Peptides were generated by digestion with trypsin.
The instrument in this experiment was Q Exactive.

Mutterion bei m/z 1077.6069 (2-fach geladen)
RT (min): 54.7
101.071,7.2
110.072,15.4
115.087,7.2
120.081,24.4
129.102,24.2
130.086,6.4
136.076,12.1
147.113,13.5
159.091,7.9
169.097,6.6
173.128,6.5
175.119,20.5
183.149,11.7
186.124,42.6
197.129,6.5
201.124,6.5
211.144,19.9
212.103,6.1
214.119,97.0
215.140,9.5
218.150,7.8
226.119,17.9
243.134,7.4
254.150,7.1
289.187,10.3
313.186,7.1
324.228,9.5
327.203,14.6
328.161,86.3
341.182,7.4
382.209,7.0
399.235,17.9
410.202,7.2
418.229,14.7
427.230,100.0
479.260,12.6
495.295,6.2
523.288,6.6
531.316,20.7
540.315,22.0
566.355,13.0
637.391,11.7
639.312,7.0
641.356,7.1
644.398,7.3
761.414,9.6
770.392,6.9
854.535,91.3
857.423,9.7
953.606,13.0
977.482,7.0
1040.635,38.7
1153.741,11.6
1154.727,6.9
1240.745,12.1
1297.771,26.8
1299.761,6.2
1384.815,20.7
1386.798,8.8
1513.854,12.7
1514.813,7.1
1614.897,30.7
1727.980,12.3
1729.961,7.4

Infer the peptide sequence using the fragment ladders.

The precursor m/z of 1077.6069 at charge 2+ translates to a neutral mass of 2153.199 Da.

y series (read from the C-terminus; start 19.018, water plus a proton):
y1 147.113: +128.095 = K
y2 218.150: +71.037 = A
y3 289.187: +71.037 = A
y4 418.229: +129.042 = E
y5 531.316: +113.087 = L/I
y6 644.398: +113.082 = L/I
y8 854.535: +210.137 = a gap (could be L/I + P, in either order)
y9 953.606: +99.071 = V
y10 1040.635: +87.029 = S
y12 1240.745: +200.110 = a gap (could be L/I + S, or T + V, in either order)
y13 1297.771: +57.026 = G
y14 1384.815: +87.044 = S
y15 1513.854: +129.039 = E
y16 1614.897: +101.043 = T
y17 1727.980: +113.083 = L/I
Gap from the last y ion to MH+: 426.23 = a stretch that the mass alone does not identify

b ladder from the N-terminus, baseline proton = 1.007:
b2 214.119: +213.112 = a gap (could be G + R, or N + V, in either order)
b3 328.161: +114.042 = N
b4 427.230: +99.069 = V
b5 540.315: +113.085 = L/I
b6 641.356: +101.041 = T

Putting the steps together: [gap 213.112]NVLTESG[gap 200.110]SV[gap 210.137]LLEAAK. This is not a full sequence. Each L may be isoleucine.

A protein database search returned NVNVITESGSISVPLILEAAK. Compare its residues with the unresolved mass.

213.112: NV, 213.111 by calculation
200.110: SI, 200.116 by calculation
210.137: PL, 210.137 by calculation
Total: 2153.194 Da calculated, 2153.199 Da from the precursor.

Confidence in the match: very strong, 99%
Fragment ions: 129.102 (y1-H2O); 130.086 (y1-NH3); 147.113 (y1); 183.149 (internal PL-CO); 186.124 (a2); 197.129 (internal VP); 201.124 (y2-NH3); 211.144 (internal PL); 214.119 (b2); 215.140 (internal IT); 218.150 (y2); 243.134 (internal LE); 289.187 (y3); 313.186 (internal VNV); 324.228 (internal PLI); 327.203 (internal NVI); 328.161 (b3); 399.235 (a4); 410.202 (b4-NH3); 418.229 (y4); 427.230 (b4); 523.288 (b5-NH3); 531.316 (y5); 540.315 (b5); 566.355 (internal PLILE); 637.391 (internal PLILEA); 641.356 (b6); 644.398 (y6); 854.535 (y8); 953.606 (y9); 1040.635 (y10); 1240.745 (y12); 1297.771 (y13); 1384.815 (y14); 1513.854 (y15); 1614.897 (y16); 1727.980 (y17)